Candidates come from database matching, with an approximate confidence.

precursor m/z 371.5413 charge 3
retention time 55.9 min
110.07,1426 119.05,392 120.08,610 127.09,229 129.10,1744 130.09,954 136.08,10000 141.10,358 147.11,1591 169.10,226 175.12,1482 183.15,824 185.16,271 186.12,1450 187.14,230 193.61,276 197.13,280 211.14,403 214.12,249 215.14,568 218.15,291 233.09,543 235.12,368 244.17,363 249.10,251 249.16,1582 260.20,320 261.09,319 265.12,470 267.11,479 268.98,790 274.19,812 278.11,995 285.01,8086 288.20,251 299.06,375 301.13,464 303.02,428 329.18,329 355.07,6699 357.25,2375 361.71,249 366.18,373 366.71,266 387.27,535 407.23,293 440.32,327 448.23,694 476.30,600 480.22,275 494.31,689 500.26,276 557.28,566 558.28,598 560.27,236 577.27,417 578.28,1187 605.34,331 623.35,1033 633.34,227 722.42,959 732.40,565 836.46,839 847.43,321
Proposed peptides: {"LYNVEHPIK": "50%", "IYNVEHPIK": "50%"}
Neutral mass: 1111.602 Da
Ions assigned for the first candidate:
- y1, 147.11
- y2, 260.20
- y3, 357.25
- y4, 494.31
- y5, 623.35
- y6, 722.42
- y6++, 361.71
- y7, 836.46
- y1-H2O, 129.10
- y1-NH3, 130.09
- y4-H2O, 476.30
- y5-H2O, 605.34
- a2, 249.16
- internal-VEH, 366.18
- internal-NVEH, 480.22
- imm H, 110.07
- imm Y, 136.08

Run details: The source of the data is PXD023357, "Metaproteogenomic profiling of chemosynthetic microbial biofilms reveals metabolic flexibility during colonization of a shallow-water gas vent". Experimental condition: organism: microbial mat metagenome (Epsilon- and Gammaproteobacteria); material: filamentous microbial biofilm; setting: shallow-water marine gas vent, about 3 m depth; extract: total protein, Laemmli buffer and urea, in-gel trypsin digest; method: label-free nanoLC-MS/MS, C18, Q Exactive HF, data-dependent acquisition. Proteolytic enzyme: trypsin.